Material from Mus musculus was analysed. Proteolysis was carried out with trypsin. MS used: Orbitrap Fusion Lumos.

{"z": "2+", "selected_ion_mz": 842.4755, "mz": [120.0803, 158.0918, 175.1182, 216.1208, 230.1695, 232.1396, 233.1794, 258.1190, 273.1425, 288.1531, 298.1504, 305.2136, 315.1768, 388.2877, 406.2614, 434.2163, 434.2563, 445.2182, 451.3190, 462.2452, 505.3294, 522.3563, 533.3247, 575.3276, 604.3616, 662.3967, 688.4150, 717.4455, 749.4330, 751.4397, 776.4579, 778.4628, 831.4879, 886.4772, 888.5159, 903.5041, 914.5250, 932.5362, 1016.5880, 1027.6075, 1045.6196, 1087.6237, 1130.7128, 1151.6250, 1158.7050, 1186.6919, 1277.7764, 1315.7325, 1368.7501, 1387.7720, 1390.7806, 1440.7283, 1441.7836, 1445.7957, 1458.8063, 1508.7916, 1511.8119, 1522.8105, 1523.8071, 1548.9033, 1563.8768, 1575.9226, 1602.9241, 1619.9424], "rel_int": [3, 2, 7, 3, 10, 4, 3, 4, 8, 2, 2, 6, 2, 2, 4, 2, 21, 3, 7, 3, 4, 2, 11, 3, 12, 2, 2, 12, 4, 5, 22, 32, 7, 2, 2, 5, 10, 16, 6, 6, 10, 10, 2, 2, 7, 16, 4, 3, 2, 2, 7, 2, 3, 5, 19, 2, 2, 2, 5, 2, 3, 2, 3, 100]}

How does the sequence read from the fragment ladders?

A neutral mass of 1682.936 Da follows from the precursor at m/z 842.4755 with charge 2+.

y series, reading in from the C-terminus, initial value water plus a proton (19.018):
y1 175.1182: +156.1004 = R
y2 232.1396: +57.0214 = G
y ion 1151.6250: +919.4854 = residues not identified by this step
Difference between MH+ and the last y ion: 532.32 = a gap that may be D + L/I, or E + V, or M + P, after taking off the terminal +304.21 (this step gives no order)

b series, N-terminal end first, starting from the mass of a proton (1.007):
b1 434.2563: +433.2490 = E with the terminal +304.21
b2 533.3247: +99.0684 = V
b3 604.3616: +71.0369 = A
b4 717.4455: +113.0839 = L/I
b5 831.4879: +114.0424 = N
b6 932.5362: +101.0483 = T
b7 1045.6196: +113.0834 = L/I
b8 1158.7050: +113.0854 = L/I

b 1158.7050 plus y 232.1396 differs from the neutral mass plus two protons by 294.11 = a gap that may be F + M(+15.99), or M + Y (this step gives no order)

The steps fix [+304.2071]-EVALNTLL[294.11 Da]GR, where a mass stands for residues that they leave open. L stands for leucine or isoleucine, which have the same mass.

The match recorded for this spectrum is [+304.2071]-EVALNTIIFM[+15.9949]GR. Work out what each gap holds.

294.11 Da is FM[+15.9949], whose residues add up to 294.104.
Whole peptide: calculated 1682.935 Da, measured 1682.936.

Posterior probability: 99%
Labelled peaks: 434.2563: b1, 1186.6919: y11-CH4SO, 932.5362: b6, 604.3616: b3, 717.4455: b4, 533.3247: b2, 914.5250: b6-H2O, 1045.6196: b7, 1087.6237: y10-CH4SO, 831.4879: b5, 1158.7050: b8, 175.1182: y1, 305.2136: cleaved tag, 1027.6075: b7-H2O, 1016.5880: y9-CH4SO, 903.5041: y8-CH4SO, 232.1396: y2, 505.3294: a2, 406.2614: a1, 462.2452: y4-CH4SO, 120.0803: imm F, 575.3276: y5-CH4SO, 315.1768: y3-CH4SO, 158.0918: y1-NH3, 1151.6250: y10, 1130.7128: a8, 688.4150: y6-CH4SO